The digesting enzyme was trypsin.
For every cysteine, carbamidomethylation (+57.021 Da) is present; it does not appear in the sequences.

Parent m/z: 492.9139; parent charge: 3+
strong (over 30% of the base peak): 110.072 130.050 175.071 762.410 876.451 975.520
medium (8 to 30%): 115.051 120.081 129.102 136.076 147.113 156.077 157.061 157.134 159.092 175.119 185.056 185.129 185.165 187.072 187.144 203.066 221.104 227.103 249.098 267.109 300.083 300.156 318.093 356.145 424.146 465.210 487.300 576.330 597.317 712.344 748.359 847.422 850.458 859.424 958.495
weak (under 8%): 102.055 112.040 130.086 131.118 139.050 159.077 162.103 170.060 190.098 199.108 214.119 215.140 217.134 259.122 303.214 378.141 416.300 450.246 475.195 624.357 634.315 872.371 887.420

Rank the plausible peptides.
1. DSDAIVNWCLRK - very high

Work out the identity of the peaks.
mz,ion
129.102,y1-H2O
130.086,y1-NH3
147.113,y1
157.134,int. AI-CO
159.077,int. DA-CO
159.092,imm W
175.071,a2
185.056,b2-H2O
185.129,int. AI
187.072,int. DA
203.066,b2
214.119,int. VN
300.083,b3-H2O
300.156,int. DAI
303.214,y2
318.093,b3
416.300,y3
576.330,y4
762.410,y5
859.424,y6-NH3
876.451,y6
958.495,y7-NH3
975.520,y7

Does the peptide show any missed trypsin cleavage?
Yes, 1; the enzyme did not cut after R11.

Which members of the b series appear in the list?
b2 and b3.

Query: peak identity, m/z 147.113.
Identity of m/z 147.113: y1 - the last residue (K), charge 1+.